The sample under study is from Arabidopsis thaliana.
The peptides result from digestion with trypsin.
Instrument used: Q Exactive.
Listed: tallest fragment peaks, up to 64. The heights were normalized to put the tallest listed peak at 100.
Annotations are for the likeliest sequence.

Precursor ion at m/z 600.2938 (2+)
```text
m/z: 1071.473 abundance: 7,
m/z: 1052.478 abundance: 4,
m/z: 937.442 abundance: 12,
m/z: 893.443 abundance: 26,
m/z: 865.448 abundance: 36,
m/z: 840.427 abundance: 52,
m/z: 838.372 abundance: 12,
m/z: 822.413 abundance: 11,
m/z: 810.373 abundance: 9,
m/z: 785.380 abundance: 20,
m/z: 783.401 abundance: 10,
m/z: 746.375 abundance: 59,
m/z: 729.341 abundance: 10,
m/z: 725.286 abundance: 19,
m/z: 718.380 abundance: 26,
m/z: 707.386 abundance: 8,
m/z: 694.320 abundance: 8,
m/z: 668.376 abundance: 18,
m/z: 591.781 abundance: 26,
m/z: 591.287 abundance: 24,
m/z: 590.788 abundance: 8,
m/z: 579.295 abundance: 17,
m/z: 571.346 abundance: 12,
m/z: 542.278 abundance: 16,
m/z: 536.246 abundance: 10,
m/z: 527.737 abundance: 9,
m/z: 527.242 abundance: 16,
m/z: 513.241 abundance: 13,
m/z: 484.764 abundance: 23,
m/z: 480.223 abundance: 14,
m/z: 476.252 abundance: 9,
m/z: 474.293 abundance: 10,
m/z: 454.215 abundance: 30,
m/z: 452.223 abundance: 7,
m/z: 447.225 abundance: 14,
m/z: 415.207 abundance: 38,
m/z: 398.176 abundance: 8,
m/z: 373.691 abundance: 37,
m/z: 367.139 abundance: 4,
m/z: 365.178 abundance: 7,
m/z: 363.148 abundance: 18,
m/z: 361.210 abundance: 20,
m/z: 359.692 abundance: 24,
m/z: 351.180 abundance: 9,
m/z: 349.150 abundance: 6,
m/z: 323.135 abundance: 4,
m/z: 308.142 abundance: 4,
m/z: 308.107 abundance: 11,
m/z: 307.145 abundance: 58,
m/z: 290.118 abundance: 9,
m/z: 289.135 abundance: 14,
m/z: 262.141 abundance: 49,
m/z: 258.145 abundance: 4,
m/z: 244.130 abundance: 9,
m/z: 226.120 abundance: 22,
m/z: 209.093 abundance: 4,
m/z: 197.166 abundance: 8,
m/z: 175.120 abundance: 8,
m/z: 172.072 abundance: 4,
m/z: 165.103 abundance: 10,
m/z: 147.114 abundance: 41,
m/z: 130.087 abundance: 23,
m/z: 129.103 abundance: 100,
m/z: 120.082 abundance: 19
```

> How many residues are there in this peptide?
Length: 10 residues.

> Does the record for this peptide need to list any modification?
Yep: carbamidomethylation on C9.

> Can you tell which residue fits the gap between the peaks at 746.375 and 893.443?
It works out to 147.068, which fits phenylalanine (F) (residue mass 147.068).

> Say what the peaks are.
147.114 (y1 +K); 307.145 (y2 +C[Carbamidomethyl]); 454.215 (y3 +F); 785.380 (y6 +PPH); 172.072 (b2 +NG); 415.207 (b4 +SR); 746.375 (b7 +PPH); 373.691 (b7++); 893.443 (b8 +F); 447.225 (b8++); 527.242 (b9++ +C[Carbamidomethyl]); 129.103 (y1-H2O); 130.087 (y1-NH3); 289.135 (y2-H2O); 290.118 (y2-NH3); 398.176 (b4-NH3); 729.341 (b7-NH3); 365.178 (b7-NH3++); 718.380 (a7); 865.448 (a8); 591.287 (prec-H2O++); 591.781 (prec-NH3++); 120.082 (F immonium)

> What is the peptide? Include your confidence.
NGSRPPHFC[Carbamidomethyl]K, 90%
Further peaks fit a co-eluting peptide: DDKGDGHLVDK, 2+, precursor 599.79. Ions: 262.141 (y2); 361.210 (y3); 474.293 (y4); 668.376 (y6); 725.286 (b7); 783.401 (y7); 838.372 (b8); 840.427 (y8); 937.442 (b9)